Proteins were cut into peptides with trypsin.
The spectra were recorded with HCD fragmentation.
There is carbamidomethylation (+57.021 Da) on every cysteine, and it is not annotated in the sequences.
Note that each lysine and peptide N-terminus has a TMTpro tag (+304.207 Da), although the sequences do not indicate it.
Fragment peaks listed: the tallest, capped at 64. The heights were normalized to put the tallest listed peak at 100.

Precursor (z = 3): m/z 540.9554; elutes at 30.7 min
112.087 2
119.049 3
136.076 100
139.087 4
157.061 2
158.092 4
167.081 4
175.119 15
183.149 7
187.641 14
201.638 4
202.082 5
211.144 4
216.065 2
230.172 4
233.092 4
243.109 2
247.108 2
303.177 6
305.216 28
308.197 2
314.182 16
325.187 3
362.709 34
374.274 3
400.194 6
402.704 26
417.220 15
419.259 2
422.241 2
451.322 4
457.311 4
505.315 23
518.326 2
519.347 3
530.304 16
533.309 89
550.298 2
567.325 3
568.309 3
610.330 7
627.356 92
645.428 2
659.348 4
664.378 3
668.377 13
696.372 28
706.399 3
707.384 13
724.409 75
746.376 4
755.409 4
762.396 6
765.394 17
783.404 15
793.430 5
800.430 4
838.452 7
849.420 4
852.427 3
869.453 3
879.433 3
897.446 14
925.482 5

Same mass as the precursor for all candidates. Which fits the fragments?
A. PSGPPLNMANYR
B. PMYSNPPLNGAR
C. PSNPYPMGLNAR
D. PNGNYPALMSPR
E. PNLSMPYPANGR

B, namely PMYSNPPLNGAR.

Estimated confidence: 99%
Explained peaks:
- 136.076: imm. Y
- 627.356: y6
- 533.309: b2
- 724.409: y7
- 362.709: y7 2+
- 305.216: whole tag
- 696.372: b3
- 505.315: a2
- 765.394: b4-H2O
- 530.304: y5
- 314.182: y6 2+
- 783.404: b4
- 417.220: y4
- 175.119: y1
- 897.446: b5
- 668.377: a3
- 707.384: y7-NH3
- 838.452: y8
- 183.149: internal PL-CO
- 610.330: y6-NH3
- 400.194: y4-NH3
- 303.177: y3
- 925.482: y9
- 202.082: internal SN
- 158.092: y1-NH3
- 211.144: internal PL
- 755.409: a4
- 869.453: a5
- 325.187: internal PLN
- 879.433: b5-H2O
- 374.274: a1
- 550.298: internal PPLNGA
- 243.109: internal NGA
- 112.087: imm. R-NH3
- 422.241: internal NPPL
- 308.197: internal PPL